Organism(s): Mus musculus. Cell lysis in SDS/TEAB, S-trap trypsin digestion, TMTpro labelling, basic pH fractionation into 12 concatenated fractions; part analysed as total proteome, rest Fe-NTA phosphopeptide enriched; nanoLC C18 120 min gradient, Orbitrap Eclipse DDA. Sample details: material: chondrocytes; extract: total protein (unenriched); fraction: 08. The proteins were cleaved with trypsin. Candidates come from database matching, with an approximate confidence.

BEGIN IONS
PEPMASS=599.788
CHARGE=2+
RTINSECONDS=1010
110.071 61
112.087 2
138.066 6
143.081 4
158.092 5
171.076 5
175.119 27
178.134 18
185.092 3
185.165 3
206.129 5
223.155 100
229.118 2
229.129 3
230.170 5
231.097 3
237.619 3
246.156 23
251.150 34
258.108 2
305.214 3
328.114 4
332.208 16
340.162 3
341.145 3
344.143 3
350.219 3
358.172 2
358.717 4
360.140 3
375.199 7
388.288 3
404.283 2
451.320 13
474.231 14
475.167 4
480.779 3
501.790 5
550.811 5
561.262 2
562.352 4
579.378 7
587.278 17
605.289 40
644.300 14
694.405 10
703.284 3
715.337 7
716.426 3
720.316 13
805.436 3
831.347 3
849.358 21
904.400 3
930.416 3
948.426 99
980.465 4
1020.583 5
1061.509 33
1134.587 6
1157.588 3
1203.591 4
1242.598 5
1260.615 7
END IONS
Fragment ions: 175.119 y1+ +R, 246.156 y2+ +A, 375.199 y3+ +E, 158.092 y1-NH3+, 229.129 y2-NH3+, 358.172 y3-NH3+, 112.087 imm(R-NH3), 305.214 tag ion
Possible peptides:
* [TMTpro]-TEC[Carbamidomethyl]EEAR, fairly confident
Molecular formula: C41[13C]7H80N12[15N]2O19S
Theoretical neutral mass: 1197.5620 Da
Bonds covered: 3 of 6
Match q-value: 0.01
Protein: Sperm-associated antigen 5 (Spag5, Q7TME2)